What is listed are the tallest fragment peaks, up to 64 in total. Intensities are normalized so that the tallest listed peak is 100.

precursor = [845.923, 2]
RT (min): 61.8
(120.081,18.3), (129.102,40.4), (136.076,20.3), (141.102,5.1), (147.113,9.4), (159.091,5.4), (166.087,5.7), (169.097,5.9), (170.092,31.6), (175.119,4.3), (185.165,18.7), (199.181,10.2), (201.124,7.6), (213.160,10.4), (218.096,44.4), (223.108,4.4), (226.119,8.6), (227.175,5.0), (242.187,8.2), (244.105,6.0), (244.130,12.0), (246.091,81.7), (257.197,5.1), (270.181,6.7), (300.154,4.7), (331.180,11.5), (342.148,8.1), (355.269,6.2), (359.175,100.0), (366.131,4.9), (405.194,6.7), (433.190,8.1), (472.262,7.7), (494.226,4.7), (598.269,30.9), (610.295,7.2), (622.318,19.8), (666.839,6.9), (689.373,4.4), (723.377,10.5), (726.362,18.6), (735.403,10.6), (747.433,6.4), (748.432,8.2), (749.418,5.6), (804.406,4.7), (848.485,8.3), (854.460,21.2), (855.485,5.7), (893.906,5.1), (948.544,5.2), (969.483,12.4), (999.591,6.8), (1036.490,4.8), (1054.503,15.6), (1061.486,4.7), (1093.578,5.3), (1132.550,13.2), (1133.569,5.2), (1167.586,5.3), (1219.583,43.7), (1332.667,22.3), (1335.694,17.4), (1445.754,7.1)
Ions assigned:
| m/z | ion |
|---|---|
| 359.175 | b3 |
| 246.091 | b2 |
| 218.096 | a2 |
| 1219.583 | y10 |
| 598.269 | y5 |
| 1332.667 | y11 |
| 854.460 | y7 |
| 136.076 | imm Y |
| 726.362 | y6 |
| 120.081 | imm F |
| 1132.550 | y9 |
| 969.483 | y8 |
| 244.130 | DK internal |
| 331.180 | a3 |
| 723.377 | y12 2+ |
| 199.181 | LI-CO internal |
| 342.148 | b3-NH3 |
| 433.190 | PMGF internal |
| 472.262 | b4 |
| 201.124 | IS internal |
| 610.295 | y10 2+ |
| 1445.754 | y12 |
| 666.839 | y11 2+ |
| 166.087 | y1 |
| 1093.578 | b9 |
| 257.197 | KK internal |
| 227.175 | LI internal |
| 366.131 | SYD internal |
| 494.226 | SYDK internal |
Peptide call: NMLISYDKKPMGFF
Confidence: confident
Modifications: none
Calculated monoisotopic mass: 1689.8259 Da
Share of listed intensity explained: 63%
Cleavages seen: 9 of 13
Residues the ladder does not order: N1-M2, P10-F13

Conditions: This one is from Maribacter sp. MAR_2009_72. Recorded for this sample: strain: MAR_2009_72 (DSM 29384); material: cells; medium: HaHa_100V with 0.3 g/L casamino acids; treatment: galactose; dose: 2 g/L; time: harvest at OD600 0.25. Proteolysis: trypsin. The instrument in this experiment was Q Exactive HF; ions were fragmented by HCD.